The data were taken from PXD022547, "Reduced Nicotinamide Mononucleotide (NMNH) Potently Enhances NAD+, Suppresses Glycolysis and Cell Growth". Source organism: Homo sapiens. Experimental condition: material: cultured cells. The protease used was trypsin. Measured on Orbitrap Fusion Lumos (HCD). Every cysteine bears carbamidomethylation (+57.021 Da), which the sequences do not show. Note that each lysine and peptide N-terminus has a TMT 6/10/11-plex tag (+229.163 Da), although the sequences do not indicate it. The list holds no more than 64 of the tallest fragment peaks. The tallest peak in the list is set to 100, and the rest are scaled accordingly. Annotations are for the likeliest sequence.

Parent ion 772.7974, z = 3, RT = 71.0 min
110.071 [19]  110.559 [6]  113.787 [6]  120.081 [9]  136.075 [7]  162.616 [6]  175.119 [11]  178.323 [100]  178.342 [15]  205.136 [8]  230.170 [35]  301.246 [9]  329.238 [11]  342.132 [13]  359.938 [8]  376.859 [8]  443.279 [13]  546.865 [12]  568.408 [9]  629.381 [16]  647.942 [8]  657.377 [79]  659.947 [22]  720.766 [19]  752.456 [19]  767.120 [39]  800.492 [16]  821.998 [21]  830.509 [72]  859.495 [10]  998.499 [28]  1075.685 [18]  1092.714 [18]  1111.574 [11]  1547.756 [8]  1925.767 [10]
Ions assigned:
mz,ion
175.12,y1
230.17,cleaved tag
301.25,a1
329.24,b1
342.13,internal DPE
443.28,b2
546.87,y7++
629.38,a4
657.38,b4
659.95,y9++
767.12,precursor-NH3+++
822.00,y12-NH3++
830.51,y12++
998.50,b7
1075.69,y7-NH3
1092.71,y7
1111.57,b8
Matches:
1. VNVDPEDLIPKLPRPR (fairly confident)
Modified residues: only the fixed ones; Theoretical neutral mass: 2315.3731 Da; Precursor error: -1.2 ppm; Cleavages seen: 7 of 15; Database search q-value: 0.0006; Species: Homo sapiens; Order not fixed by the main ion series: V3-D4, P5-D7, P10-P15